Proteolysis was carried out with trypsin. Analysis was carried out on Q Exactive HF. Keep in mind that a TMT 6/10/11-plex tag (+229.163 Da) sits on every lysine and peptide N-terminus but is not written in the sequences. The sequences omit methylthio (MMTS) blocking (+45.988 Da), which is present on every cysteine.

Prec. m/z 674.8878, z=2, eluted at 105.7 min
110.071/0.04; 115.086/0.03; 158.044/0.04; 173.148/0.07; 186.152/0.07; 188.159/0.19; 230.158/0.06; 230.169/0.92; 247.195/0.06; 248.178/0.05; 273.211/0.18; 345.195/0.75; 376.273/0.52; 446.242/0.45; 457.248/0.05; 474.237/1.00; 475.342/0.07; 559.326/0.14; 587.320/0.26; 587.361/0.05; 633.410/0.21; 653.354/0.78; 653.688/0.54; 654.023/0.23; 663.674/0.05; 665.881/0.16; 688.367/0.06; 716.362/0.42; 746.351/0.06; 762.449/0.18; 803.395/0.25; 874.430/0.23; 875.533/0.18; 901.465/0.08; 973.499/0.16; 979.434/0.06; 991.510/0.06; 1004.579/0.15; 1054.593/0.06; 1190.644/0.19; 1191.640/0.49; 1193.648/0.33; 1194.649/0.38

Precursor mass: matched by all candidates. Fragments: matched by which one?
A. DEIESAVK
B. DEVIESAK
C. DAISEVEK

Candidate A.

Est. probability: 99%
Annotation:
- 230.169: whole tag
- 345.195: b1+
- 376.273: y1+
- 446.242: a2+
- 474.237: b2+
- 475.342: y2+
- 559.326: a3+
- 587.320: b3+
- 633.410: y4+
- 665.881: precursor-H2O++
- 688.367: a4+
- 716.362: b4+
- 762.449: y5+
- 803.395: b5+
- 874.430: b6+
- 875.533: y6+
- 973.499: b7+
- 1004.579: y7+